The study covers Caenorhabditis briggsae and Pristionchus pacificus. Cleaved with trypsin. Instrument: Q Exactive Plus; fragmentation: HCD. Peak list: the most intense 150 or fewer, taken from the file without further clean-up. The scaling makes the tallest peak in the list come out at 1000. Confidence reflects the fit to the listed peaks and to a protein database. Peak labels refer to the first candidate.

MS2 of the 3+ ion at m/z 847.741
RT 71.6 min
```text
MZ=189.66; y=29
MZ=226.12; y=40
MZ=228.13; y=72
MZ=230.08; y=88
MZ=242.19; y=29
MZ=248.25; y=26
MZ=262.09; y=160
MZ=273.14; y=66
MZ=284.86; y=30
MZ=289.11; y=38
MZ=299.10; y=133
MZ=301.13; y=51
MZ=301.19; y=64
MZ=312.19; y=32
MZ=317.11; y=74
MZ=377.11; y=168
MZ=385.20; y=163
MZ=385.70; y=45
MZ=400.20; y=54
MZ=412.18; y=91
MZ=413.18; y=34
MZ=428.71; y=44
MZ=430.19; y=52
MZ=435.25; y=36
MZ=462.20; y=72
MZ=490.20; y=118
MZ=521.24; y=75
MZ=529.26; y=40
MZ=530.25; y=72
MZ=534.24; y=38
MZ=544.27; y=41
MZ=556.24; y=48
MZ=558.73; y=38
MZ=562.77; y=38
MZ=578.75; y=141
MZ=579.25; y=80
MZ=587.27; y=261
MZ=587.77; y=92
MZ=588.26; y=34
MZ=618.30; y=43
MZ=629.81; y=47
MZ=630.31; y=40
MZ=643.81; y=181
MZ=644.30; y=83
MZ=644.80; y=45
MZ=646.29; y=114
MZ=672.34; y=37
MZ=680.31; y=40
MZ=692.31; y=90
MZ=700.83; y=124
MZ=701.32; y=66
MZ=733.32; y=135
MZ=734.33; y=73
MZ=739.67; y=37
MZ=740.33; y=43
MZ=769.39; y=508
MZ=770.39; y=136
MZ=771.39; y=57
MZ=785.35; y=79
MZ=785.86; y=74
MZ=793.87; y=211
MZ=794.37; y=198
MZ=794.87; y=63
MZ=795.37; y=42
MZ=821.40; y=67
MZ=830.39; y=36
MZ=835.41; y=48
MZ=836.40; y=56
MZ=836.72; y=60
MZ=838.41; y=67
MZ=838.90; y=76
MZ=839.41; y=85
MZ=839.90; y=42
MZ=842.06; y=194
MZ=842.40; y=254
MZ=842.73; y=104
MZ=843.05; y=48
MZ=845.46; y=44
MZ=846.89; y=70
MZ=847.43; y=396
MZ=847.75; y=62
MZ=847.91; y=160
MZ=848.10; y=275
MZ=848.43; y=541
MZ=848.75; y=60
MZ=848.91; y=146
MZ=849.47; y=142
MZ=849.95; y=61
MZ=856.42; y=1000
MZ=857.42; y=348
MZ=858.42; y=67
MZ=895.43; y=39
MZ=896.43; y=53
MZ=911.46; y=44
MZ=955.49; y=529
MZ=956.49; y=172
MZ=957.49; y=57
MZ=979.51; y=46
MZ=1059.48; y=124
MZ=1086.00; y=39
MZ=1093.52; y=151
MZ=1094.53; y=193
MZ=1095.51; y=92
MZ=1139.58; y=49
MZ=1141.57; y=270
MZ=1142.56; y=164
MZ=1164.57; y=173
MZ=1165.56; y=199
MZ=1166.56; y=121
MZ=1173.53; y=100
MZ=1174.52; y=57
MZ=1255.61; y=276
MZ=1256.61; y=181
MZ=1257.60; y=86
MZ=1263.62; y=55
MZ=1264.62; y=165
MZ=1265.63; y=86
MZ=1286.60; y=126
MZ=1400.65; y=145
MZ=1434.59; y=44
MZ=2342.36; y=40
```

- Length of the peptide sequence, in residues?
  It contains 23 residues.

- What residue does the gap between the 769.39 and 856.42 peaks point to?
  They sit 87.03 apart, and that matches serine (S) (residue mass 87.03).

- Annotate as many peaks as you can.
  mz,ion
301.19,y(3)
544.27,y(6)
672.34,y(7)
769.39,y(8)
385.20,y(8)++
856.42,y(9)
428.71,y(9)++
955.49,y(10)
1141.57,y(11)
1255.61,y(12)
262.09,b(2)
377.11,b(3)
490.20,b(4)
618.30,b(5)
733.32,b(6)
1059.48,b(9)
530.25,b(9)++
1173.53,b(10)
587.27,b(10)++
1286.60,b(11)
643.81,b(11)++
1400.65,b(12)
700.83,b(12)++
793.87,b(13)++
838.41,y(9)-H2O
562.77,y(11)-NH3++
896.43,y(17)-NH3++
521.24,b(9)-H2O++
578.75,b(10)-NH3++
692.31,b(12)-NH3++
785.35,b(13)-NH3++
462.20,a(4)
842.06,prec-NH3+++
226.12,int(PQ)
228.13,int(NI)
242.19,int(IK)
273.14,int(NW-CO)
301.13,int(NW)
400.20,int(NWV)
385.70,y(8)++ isotope
579.25,b(10)-NH3++ isotope
587.77,b(10)++ isotope
644.30,b(11)++ isotope
644.80,b(11)++ 2nd isotope
734.33,b(6) isotope
770.39,y(8) isotope
771.39,y(8) 2nd isotope
785.86,b(13)-NH3++ isotope
794.37,b(13)++ isotope
794.87,b(13)++ 2nd isotope
795.37,b(13)++ 3rd isotope
842.40,prec-NH3+++ isotope
842.73,prec-NH3+++ 2nd isotope
857.42,y(9) isotope
858.42,y(9) 2nd isotope
956.49,y(10) isotope
957.49,y(10) 2nd isotope
1256.61,y(12) isotope

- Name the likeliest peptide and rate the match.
  TC[Carbamidomethyl]DIKDPTQNINWVSPQGGEGPK, confident

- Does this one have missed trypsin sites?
  1 missed, following K5.

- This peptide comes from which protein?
  Electron transfer flavoprotein-ubiquinone oxidoreductase (WBGene00092507, A0A2A6CDD8, Pristionchus pacificus), residues 566 to 588.

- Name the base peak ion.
  m/z 856.42 corresponds to y(9), i.e. the last 9 residues (SPQGGEGPK), charge 1+.